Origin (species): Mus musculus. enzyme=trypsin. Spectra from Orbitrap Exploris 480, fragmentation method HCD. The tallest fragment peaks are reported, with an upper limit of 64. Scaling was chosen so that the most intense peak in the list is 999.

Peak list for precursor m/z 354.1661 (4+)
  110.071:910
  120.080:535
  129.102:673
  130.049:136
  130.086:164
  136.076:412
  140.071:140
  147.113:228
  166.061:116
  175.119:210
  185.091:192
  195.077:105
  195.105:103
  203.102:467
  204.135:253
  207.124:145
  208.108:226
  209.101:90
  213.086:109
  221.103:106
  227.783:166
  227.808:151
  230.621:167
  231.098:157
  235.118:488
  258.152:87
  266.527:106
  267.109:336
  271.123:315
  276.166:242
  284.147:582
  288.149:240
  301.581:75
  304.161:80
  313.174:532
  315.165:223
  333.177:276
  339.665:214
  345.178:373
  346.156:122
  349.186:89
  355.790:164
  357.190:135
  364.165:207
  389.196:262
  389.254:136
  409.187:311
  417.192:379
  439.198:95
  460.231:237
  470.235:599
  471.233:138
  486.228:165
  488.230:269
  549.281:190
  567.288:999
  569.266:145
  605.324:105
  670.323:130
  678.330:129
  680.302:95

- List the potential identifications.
  - MREAETEPHEGK [high, 99%]

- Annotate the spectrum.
  110.071,immonium H
129.102,y1-H2O
130.086,y1-NH3
147.113,y1
203.102,int ET-CO
204.135,y2
207.124,int PH-CO
209.101,b3^2+
213.086,int ET-H2O
231.098,int ET
235.118,int PH
267.109,int HE
271.123,b2-NH3
284.147,y5^2+
288.149,b2
315.165,y3-H2O
333.177,y3
339.665,y6-H2O^2+
357.190,int REA
389.196,a3
417.192,b3
460.231,a4
470.235,y4
486.228,int REAE
488.230,b4
549.281,y5-H2O
567.288,y5

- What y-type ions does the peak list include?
  y1, y2, y3, y4 and y5.

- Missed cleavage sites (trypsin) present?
  The count is 1, after R2.

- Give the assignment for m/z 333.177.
  The ion y3 gives the peak at m/z 333.177; it corresponds to the last 3 residues (EGK), charge 1+.

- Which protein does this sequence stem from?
  Protein BUD31 homolog (Bud31, Q6PGH1), residues 29 to 40.